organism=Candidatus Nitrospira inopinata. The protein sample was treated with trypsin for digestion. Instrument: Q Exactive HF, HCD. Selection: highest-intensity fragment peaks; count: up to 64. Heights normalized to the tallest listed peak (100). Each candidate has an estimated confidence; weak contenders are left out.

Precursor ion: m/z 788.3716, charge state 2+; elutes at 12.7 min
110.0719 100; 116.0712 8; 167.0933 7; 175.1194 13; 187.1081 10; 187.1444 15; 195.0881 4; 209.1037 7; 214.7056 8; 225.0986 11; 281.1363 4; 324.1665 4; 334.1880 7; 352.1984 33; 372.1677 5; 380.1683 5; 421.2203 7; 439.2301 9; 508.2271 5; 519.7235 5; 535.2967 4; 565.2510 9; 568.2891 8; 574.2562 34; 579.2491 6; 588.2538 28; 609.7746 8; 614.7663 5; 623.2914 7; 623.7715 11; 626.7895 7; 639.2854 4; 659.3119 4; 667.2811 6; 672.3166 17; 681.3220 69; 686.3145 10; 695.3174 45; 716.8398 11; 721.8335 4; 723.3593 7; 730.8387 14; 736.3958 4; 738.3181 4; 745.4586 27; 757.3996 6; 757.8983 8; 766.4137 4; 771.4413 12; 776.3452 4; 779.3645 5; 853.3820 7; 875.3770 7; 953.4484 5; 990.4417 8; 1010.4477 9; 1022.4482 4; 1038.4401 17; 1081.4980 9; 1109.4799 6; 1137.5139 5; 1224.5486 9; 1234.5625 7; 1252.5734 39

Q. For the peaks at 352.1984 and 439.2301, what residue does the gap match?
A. A gap of 87.0317 fits serine (S), residue mass 87.0320.

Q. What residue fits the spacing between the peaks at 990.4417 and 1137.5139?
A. Spacing 147.0722 -> phenylalanine (F), residue mass 147.0684.

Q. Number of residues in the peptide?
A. Its length is 16 residues.

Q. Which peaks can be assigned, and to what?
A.
m/z 110.0719: imm(H)
m/z 116.0712: y1
m/z 167.0933: int GH-CO
m/z 187.1081: y2
m/z 187.1444: a2
m/z 195.0881: int GH
m/z 209.1037: int HA
m/z 225.0986: int HS
m/z 324.1665: y3
m/z 334.1880: b3-H2O
m/z 352.1984: b3
m/z 372.1677: int HSF
m/z 421.2203: b4-H2O
m/z 439.2301: b4
m/z 568.2891: b5-H2O
m/z 623.2914: y8
m/z 626.7895: b13^2
m/z 686.3145: b14-H2O^2
m/z 695.3174: b14^2
m/z 721.8335: b15-H2O^2
m/z 723.3593: b6
m/z 730.8387: b15^2
m/z 779.3645: prec-H2O^2
m/z 853.3820: y10
m/z 953.4484: b8
m/z 990.4417: y11
m/z 1137.5139: y12
m/z 1224.5486: y13
m/z 1234.5625: b13-H2O
m/z 1252.5734: b13

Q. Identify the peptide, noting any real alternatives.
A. TIHSFHTEGAGGGHAP
ID confidence: 0.99
Other candidates: none

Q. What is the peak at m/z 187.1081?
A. The peak at m/z 187.1081 is y2: the last 2 residues (AP), charge 1+.

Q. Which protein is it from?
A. Urease subunit alpha (ureC, A0A0S4KV95), residues 270 to 285.

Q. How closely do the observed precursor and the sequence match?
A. m/z calculated: 788.3686. Resulting error: +3.8 ppm.